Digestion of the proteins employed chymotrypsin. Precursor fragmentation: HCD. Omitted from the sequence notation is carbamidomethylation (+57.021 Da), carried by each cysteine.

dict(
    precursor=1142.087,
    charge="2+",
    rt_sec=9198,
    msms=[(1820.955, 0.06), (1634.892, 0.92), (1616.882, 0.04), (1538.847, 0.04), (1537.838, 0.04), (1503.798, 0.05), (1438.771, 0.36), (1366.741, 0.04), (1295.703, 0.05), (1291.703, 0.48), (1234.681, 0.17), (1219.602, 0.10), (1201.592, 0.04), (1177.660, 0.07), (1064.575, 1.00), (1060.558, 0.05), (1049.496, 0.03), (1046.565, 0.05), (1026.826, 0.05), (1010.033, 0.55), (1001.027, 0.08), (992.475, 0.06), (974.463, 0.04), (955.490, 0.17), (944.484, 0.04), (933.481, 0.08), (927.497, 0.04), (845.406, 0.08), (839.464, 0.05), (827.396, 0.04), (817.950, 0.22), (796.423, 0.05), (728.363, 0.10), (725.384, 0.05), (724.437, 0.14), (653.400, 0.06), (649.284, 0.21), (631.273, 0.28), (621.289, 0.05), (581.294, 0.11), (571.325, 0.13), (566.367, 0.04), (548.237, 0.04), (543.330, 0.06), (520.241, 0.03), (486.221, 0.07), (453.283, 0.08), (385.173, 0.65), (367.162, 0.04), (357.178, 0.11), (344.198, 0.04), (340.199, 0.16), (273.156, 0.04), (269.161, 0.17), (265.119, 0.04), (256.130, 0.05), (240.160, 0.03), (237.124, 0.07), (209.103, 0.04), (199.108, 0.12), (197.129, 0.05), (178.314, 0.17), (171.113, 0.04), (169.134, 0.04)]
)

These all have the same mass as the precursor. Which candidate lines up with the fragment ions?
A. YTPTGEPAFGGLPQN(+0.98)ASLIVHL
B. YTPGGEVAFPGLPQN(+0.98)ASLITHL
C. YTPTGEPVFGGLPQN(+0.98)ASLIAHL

C = YTPTGEPVFGGLPQN(+0.98)ASLIAHL.

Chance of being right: 0.99
Peak identities:
- y10, 1064.575
- y16, 1634.892
- internal-PTGE, 385.173
- y20²⁺, 1010.033
- y13, 1291.703
- y14, 1438.771
- b6-H2O, 631.273
- y16²⁺, 817.950
- b6, 649.284
- y2, 269.161
- y12, 1234.681
- y3, 340.199
- y7, 724.437
- internal-PVFGGL, 571.325
- internal-TP, 199.108
- internal-PTGEPV, 581.294
- internal-TPTG, 357.178
- b12, 1219.602
- b8, 845.406
- y4, 453.283
- y20-H2O²⁺, 1001.027
- y11, 1177.660
- a2, 237.124
- b9, 992.475
- y6, 653.400
- y18, 1820.955
- a6, 621.289
- y8, 839.464
- y10-H2O, 1046.565
- internal-PTG, 256.130
- internal-PV, 197.129
- y21²⁺, 1060.558
- b12-H2O, 1201.592
- b2, 265.119
- internal-AH, 209.103
- internal-PV-CO, 169.134
- b9-H2O, 974.463
- internal-GL, 171.113
- y5, 566.367
- b8-H2O, 827.396
- y15+i, 1538.847
- internal-PVF, 344.198
- y16-H2O, 1616.882
- y15, 1537.838
- b10, 1049.496
- b5, 520.241